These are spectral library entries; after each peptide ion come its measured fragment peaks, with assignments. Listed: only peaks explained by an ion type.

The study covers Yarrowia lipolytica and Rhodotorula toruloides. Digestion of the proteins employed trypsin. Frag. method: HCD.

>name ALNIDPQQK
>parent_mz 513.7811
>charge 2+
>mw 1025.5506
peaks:
129.1010 (46) y1-H2O
130.0851 (33) y1-NH3
147.1114 (94) y1
157.1322 (750) a2
185.1270 (346) b2
200.1379 (210) internal LN-CO
226.1168 (32) internal PQ
228.1326 (164) internal LN
258.1433 (39) y2-NH3
275.1697 (65) y2
299.1698 (328) b3
343.1592 (64) internal NID
354.1757 (56) internal PQQ
384.2592 (72) a4
412.2542 (41) b4
421.7202 (52) y7++
478.2612 (50) y8++
500.2808 (966) y4
504.7743 (43) precursor-H2O++
505.2661 (38) precursor-NH3++
510.2536 (32) b5-NH3
527.2802 (38) b5
615.3074 (612) y5
728.3911 (349) y6
825.4084 (137) y7-NH3
842.4339 (999) y7
Confidence in the match: 99%

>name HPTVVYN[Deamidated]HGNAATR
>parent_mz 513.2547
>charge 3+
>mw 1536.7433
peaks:
110.0703 (810) imm. H
136.0748 (332) imm. Y
235.1174 (664) b2
363.6834 (376) y7++
421.1982 (229) y8++
467.5694 (198) y13+++
507.2508 (999) precursor-H2O+++
532.2806 (171) y5
589.3018 (444) y6
700.8451 (328) y13++
841.3942 (260) y8
1004.4572 (259) y9
Confidence in the match: 99%

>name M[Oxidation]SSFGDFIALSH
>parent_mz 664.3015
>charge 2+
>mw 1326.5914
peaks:
110.0699 (169) imm. H
120.0791 (235) imm. F
156.0749 (463) y1
171.0750 (115) b2-CH4SO
207.0775 (376) a2
217.0613 (131) b2-H2O
225.0954 (172) y2-H2O
235.0721 (999) b2
243.1060 (506) y2
304.0925 (207) b3-H2O
322.1037 (207) b3
356.1885 (219) y3
427.2250 (516) y4
451.1584 (131) b4-H2O
540.3083 (178) y5
581.7752 (101) y11-H2O++
632.2988 (211) precursor-CH4SO++
655.2916 (218) precursor-H2O++
687.3754 (286) y6
802.4009 (213) y7
859.4197 (845) y8
1006.4823 (624) y9
1093.5175 (649) y10
1180.5430 (213) y11
Confidence in the match: 99%

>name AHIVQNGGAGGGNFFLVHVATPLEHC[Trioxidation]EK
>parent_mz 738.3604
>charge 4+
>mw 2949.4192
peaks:
120.0800 (39) imm. F
147.1116 (55) y1
172.0702 (59) internal NG
209.1018 (141) b2
276.1548 (51) y2
322.1854 (154) b3
332.1800 (100) b6++
352.1785 (80) b7-NH3++
360.6916 (310) b7++
380.1967 (66) b8-H2O++
380.6896 (81) b8-NH3++
389.2026 (195) b8++
416.2102 (52) b9-NH3++
421.2540 (131) b4
424.7200 (70) b9++
427.1471 (122) y3
444.7183 (44) b10-NH3++
452.1960 (202) y7++
502.7227 (37) y8++
549.3132 (150) b5
564.2071 (161) y4
656.3042 (90) y11++
663.3549 (61) b6
693.2491 (52) y5
705.8339 (69) y12++
720.3748 (85) b7
733.8568 (67) precursor-H2O++++
760.3724 (131) b8-NH3
762.3779 (149) y13++
777.3986 (545) b8
806.3386 (36) y6
826.9011 (59) y14-H2O++
831.4163 (51) b9-NH3
835.9128 (293) y14++
848.4326 (156) b9
903.3862 (438) y7
905.4510 (50) b10
909.4476 (166) y15++
929.4706 (41) b19-H2O++
966.4710 (93) y16++
994.9787 (172) y17++
1004.4309 (144) y8
1014.9808 (51) y18-NH3++
1023.4896 (322) y18++
1042.9956 (116) y19-H2O++
1051.9996 (999) y19++
1075.4736 (119) y9
1087.5184 (211) y20++
1116.0271 (127) y21++
1144.5413 (60) y22++
1311.5984 (91) y11
Confidence in the match: 90%

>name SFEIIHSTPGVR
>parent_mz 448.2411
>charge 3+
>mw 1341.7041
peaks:
110.0710 (147) imm. H
120.0804 (193) imm. F
175.1189 (88) y1
207.1129 (999) a2
214.6340 (34) y4++
215.1391 (97) internal EI-CO
235.1076 (120) b2
243.1338 (66) internal EI
249.1240 (38) internal FE-CO
251.1505 (61) internal IH
277.1192 (38) internal FE
331.2107 (26) y3
364.1496 (22) b3
364.2348 (25) internal IIH
368.1998 (102) y7-H2O++
377.2046 (407) y7++
411.2368 (40) y4-NH3
424.7416 (39) y8-H2O++
428.2632 (260) y4
433.7478 (150) y8++
490.2895 (110) y9++
493.2787 (43) internal EIIH
529.3114 (80) y5
545.8063 (338) y10-H2O++
554.8111 (490) y10++
616.3439 (424) y6
628.3461 (89) y11++
735.3952 (26) y7-H2O
753.4030 (291) y7
866.4895 (110) y8
Confidence in the match: 99%